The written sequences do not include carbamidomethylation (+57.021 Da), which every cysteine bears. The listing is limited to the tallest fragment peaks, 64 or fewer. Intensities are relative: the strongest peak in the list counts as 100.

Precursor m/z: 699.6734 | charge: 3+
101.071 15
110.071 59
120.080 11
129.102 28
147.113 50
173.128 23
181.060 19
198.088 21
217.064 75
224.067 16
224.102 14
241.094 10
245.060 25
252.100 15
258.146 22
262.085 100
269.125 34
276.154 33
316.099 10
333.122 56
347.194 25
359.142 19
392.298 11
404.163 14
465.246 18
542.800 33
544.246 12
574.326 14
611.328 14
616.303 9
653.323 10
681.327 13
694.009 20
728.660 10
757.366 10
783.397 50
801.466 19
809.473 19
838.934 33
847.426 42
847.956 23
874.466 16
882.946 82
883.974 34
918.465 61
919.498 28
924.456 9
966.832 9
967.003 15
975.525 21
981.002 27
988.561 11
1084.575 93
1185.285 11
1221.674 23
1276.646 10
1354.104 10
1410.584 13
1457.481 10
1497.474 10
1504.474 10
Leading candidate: M(ox)NAAQCLAHPWLNNLAEK (near certain)
PTMs: oxidation on M1
Formula: C90H141N27O27S2
Calculated monoisotopic mass: 2095.9932 Da
Intensity explained: 56%
Cleavages seen: 10 of 17
Organism: Homo sapiens
Measured neutral mass: 2095.998 Da
Stretches of unproven order: M1-N2, C6-A8, P10-N13, N14-L15
Fragment assignments: 101.07: immonium Q, 110.07: immonium H, 129.10: y1-H2O, 147.11: y1, 198.09: b2-CH4SO, 245.06: b2-NH3, 258.15: y2-H2O, 262.09: b2, 269.13: b3-CH4SO, 276.15: y2, 316.10: b3-NH3, 333.12: b3, 347.19: y3, 404.16: b4, 542.80: y9^2+, 574.33: y5, 611.33: y10^2+, 783.40: y13^2+, 847.43: y14^2+, 882.95: y15^2+, 918.47: y16^2+, 1084.58: y9

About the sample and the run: Organism(s): Homo sapiens. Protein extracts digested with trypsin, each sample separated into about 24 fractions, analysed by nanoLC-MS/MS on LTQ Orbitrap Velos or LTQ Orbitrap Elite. Enzyme: trypsin. Precursor fragmentation: HCD.